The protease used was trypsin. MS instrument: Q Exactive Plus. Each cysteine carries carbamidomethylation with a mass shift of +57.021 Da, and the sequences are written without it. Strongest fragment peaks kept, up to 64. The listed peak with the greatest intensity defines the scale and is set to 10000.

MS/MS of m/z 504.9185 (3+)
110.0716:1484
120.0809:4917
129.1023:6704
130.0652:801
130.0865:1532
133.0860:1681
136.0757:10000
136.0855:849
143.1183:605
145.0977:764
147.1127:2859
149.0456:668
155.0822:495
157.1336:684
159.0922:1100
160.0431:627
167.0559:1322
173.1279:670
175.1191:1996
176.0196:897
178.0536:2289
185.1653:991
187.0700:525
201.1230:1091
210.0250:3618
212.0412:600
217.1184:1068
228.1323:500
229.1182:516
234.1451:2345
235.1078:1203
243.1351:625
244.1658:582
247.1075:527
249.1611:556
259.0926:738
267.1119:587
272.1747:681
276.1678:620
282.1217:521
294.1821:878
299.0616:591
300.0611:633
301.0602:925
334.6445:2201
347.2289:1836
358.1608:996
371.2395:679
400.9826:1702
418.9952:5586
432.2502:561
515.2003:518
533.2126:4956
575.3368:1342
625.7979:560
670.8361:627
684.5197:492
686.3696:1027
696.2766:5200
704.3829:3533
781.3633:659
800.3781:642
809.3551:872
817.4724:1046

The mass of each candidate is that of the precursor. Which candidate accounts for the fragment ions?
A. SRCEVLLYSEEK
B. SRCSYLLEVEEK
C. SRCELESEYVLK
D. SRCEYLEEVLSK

Final answer: D, SRCEYLEEVLSK. b and y ions that find a matching peak: 3 for A, 1 for B, 3 for C and 10 for D.

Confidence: 0.99
Matched peaks: y1-H2O at 129.10, y1-NH3 at 130.09, imm Y at 136.08, y1 at 147.11, y2-NH3 at 217.12, y2 at 234.15, b4^2 at 267.11, y3 at 347.23, internal EEV at 358.16, b4-H2O at 515.20, b4 at 533.21, y5 at 575.34, y6-H2O at 686.37, b5 at 696.28, y6 at 704.38, a6 at 781.36, b6 at 809.36, y7 at 817.47